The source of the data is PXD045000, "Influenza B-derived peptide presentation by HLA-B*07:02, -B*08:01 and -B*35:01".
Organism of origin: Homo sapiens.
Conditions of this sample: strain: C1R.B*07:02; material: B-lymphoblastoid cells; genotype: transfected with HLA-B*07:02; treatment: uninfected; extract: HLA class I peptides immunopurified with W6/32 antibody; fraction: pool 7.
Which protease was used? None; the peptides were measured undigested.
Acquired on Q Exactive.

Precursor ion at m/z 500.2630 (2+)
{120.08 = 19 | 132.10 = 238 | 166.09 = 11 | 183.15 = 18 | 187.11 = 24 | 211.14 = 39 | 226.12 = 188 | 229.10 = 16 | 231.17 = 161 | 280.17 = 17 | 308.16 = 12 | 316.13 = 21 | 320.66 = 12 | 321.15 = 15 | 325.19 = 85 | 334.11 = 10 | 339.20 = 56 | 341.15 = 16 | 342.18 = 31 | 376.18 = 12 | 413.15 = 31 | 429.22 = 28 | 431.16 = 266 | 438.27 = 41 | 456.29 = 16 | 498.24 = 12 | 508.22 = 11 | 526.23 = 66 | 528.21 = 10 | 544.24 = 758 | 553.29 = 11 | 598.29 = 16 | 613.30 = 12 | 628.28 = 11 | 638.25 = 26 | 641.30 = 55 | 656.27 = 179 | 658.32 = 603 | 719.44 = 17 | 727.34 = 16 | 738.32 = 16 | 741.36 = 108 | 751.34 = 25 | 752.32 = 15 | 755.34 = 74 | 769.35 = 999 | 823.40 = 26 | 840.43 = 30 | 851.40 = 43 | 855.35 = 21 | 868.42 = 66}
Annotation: 132.10 y1 | 231.17 y2 | 211.14 b2 | 342.18 b3 | 429.22 b4 | 544.24 b5 | 641.30 b6 | 769.35 b7 | 868.42 b8 | 438.27 y4-18 | 553.29 y5-18 | 526.23 b5-18 | 751.34 b7-18 | 752.32 b7-17 | 851.40 b8-17 | 183.15 a2 | 613.30 a6 | 741.36 a7 | 840.43 a8 | 226.12 internal-PQ | 229.10 internal-PM | 316.13 internal-PMS | 325.19 internal-PQV | 334.11 internal-MSD | 341.15 internal-DPQ | 431.16 internal-PMSD | 528.21 internal-PMSDP | 656.27 internal-PMSDPQ
Putative IDs:
1) IPMSDPQVL 95%
Chemical formula: C44H74N10O14S
Theoretical neutral mass: 998.5107 Da
Share of listed intensity explained: 77%
Cleavages seen: 7 of 8
Protein: FYVE, RhoGEF and PH domain-containing protein 3 (FGD3, Q5JSP0)
Position in protein: 627-635
Species: Homo sapiens
Stretches of unproven order: I1-P2